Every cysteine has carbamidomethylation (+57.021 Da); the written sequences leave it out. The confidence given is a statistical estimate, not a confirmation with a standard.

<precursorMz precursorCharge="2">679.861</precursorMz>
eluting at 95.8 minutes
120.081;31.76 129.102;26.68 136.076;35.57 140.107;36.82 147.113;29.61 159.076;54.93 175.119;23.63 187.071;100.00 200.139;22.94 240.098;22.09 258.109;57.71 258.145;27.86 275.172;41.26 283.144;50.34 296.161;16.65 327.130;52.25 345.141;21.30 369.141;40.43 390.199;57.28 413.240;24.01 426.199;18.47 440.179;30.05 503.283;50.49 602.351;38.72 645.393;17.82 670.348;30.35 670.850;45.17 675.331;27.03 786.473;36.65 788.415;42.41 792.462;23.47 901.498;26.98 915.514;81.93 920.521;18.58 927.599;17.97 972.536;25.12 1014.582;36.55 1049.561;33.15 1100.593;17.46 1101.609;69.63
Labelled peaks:
- 915.51: y8
- 670.85: precursor-H2O²⁺
- 786.47: y7
- 147.11: y1
- 258.15: b2
- 129.10: y1-H2O
- 426.20: b4-H2O
Possible sequences:
#1 KEGEEDLQGIIK (fairly high)
Modified residues: none
Calculated monoisotopic mass: 1357.7089 Da
Matched intensity: 18%
Backbone bonds with an ion: 4 of 11
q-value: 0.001
From protein: Leucine-rich repeat transmembrane protein CCDC168 (CCDC168, Q8NDH2)
Location: 4449-4460
Further peaks fit a co-eluting peptide: QEQALLEEIER/2 at m/z 679.35, with y1 175.12, b2 258.11, y5 675.33, y6 788.42, y7 901.50, y8 972.54, y9 1100.59

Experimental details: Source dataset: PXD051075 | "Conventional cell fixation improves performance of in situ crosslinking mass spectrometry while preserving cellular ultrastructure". The study covers Escherichia coli and Homo sapiens. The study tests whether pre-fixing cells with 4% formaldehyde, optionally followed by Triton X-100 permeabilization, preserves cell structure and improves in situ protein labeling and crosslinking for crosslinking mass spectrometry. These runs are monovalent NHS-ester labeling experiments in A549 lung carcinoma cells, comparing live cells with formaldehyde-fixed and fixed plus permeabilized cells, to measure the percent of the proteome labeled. Experimental condition: strain: A549; material: cells; treatment: 4% formaldehyde fixation; dose: 1 mM labeling reagent; time: 30 min labeling; medium: Ham's F-12K with 10% FBS. Digested with trypsin. Instrument used: Orbitrap Eclipse. Fragmentation used: HCD.